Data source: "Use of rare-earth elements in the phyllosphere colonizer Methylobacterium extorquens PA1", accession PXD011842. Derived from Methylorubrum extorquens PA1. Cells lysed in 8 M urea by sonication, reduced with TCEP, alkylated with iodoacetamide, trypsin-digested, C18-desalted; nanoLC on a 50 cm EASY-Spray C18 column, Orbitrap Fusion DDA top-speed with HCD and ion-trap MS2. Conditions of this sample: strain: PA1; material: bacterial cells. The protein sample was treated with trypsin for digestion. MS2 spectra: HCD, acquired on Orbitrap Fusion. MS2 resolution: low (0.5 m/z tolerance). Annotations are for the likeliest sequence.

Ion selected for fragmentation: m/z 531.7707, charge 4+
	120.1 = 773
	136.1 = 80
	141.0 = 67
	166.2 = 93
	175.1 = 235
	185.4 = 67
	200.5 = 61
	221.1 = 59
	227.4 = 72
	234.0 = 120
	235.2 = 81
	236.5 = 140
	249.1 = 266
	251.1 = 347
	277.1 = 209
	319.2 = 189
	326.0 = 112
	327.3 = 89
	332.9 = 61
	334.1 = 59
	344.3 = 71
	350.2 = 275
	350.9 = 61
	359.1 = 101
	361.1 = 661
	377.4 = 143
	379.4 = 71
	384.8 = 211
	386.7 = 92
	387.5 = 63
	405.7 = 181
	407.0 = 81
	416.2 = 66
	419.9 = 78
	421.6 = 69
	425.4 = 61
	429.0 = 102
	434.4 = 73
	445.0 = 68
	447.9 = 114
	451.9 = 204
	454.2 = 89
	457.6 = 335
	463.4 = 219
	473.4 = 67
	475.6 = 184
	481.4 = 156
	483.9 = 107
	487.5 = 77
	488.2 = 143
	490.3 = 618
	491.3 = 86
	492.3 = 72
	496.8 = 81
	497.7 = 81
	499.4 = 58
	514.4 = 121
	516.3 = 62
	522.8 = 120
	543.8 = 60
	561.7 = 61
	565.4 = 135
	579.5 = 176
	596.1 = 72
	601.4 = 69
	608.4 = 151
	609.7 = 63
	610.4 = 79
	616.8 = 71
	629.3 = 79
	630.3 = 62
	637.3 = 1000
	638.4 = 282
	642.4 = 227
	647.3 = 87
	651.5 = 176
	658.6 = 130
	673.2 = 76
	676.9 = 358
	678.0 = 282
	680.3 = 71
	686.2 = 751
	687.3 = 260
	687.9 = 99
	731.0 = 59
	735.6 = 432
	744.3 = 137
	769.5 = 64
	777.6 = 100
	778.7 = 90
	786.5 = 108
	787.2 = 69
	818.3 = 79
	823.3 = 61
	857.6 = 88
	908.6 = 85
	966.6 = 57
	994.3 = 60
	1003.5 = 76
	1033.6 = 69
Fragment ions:
637.3,y5
120.1,Imm-F
361.1,y3
490.3,y4
735.6,b14-H2O^2+
251.1,b2
638.4,y5 isotope
350.2,b3
175.1,y1
642.4,b12-H2O^2+
319.2,y5^2+
579.5,b10^2+
651.5,b12^2+
744.3,b7 or b14^2+
857.6,b8
491.3,y4 isotope
497.7,b9^2+
136.1,Imm-Y
823.3,y7
Candidates, best first:
1. IHVLSHGLHYGSSVFEGER (high, 99%)
Modified residues: none
Monoisotopic mass: 2123.0548 Da
Precursor mass error: -0.5 ppm
Intensity explained: 39%
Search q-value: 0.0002
Source protein: Branched-chain-amino-acid aminotransferase (ilvE, A0A1P8QTZ3)
Residues: 27-45
Observed mass: 2123.054 Da
Residues whose order the peaks leave open: I1-H2, L4-L8, G11-S12, S13-V14, G17-E18